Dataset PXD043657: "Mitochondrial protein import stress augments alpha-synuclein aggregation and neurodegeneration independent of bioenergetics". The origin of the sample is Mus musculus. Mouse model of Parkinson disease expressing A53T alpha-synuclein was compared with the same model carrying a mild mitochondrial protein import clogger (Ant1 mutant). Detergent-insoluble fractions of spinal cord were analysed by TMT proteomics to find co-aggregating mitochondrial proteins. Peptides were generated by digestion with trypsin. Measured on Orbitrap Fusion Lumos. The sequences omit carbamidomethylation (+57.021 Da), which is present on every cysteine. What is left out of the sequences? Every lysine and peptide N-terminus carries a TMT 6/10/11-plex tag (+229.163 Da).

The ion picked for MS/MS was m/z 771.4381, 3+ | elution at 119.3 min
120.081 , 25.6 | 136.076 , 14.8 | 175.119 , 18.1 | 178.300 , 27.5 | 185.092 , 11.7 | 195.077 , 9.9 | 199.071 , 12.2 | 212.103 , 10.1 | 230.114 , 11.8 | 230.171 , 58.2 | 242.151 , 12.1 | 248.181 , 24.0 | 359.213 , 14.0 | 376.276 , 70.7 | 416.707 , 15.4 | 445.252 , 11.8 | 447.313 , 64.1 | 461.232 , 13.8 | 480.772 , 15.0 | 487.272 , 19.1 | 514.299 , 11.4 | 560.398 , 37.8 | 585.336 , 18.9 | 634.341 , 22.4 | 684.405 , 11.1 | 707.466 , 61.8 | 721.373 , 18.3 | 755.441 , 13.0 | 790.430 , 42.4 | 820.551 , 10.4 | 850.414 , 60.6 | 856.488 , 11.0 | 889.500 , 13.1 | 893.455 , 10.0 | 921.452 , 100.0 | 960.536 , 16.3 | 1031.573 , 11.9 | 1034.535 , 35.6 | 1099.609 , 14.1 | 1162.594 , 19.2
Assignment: EQFSEALQTTQIFLAK
Confidence: 99%
PTMs: only the fixed ones
Formula: C100[13C]8H172N22[15N]2O31
Matched intensity: 66%
Protein: Dystonin (Dst, Q91ZU6)
Residues: 1485-1500
Species: Mus musculus
Neutral mass: 2311.292 Da
Stretches of unproven order: T9-Q11
Labelled peaks:
y1 376.276
y2 447.313
y3 560.398
y4 707.466
y5 820.551
b1 359.213
b2 487.272
b3 634.341
b4 721.373
b5 850.414
b6 921.452
b7 1034.535
b8 1162.594
a6 893.455
QT-H2O internal 212.103
QT internal 230.114
LQ internal 242.151
imm F 120.081
tag ion 230.171